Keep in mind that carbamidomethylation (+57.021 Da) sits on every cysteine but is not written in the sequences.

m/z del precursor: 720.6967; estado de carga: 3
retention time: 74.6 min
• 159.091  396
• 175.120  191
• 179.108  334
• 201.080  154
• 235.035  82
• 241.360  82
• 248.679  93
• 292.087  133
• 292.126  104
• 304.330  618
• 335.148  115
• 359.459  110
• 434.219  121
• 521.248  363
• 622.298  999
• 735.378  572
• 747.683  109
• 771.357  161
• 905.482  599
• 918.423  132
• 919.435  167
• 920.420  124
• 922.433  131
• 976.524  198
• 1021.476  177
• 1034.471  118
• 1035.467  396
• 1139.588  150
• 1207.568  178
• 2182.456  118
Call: VKYGQCWVYAGLLTSVCR, 99%
Modified residues: only the fixed ones | Precursor error: +1.2 ppm | Explained intensity: 56% | Precursor neutral mass: 2159.068 Da
Peak annotations:
* 159.09 = Imm-W
* 175.12 = y1
* 335.15 = y2
* 434.22 = y3
* 521.25 = y4
* 622.30 = y5
* 735.38 = y6
* 905.48 = y8
* 922.43 = b7
* 976.52 = y9
* 1021.48 = b8
* 1139.59 = y10

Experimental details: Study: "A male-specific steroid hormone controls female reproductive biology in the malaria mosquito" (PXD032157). The specimen is from Anopheles gambiae str. PEST. Sample conditions: material: female atrium (lower reproductive tract); treatment: mated to unlabelled male; time: 24 hours post-mating; extract: pellet (insoluble fraction). Protease: trypsin. Peptides were fragmented with HCD and the spectra were recorded on Q Exactive HF.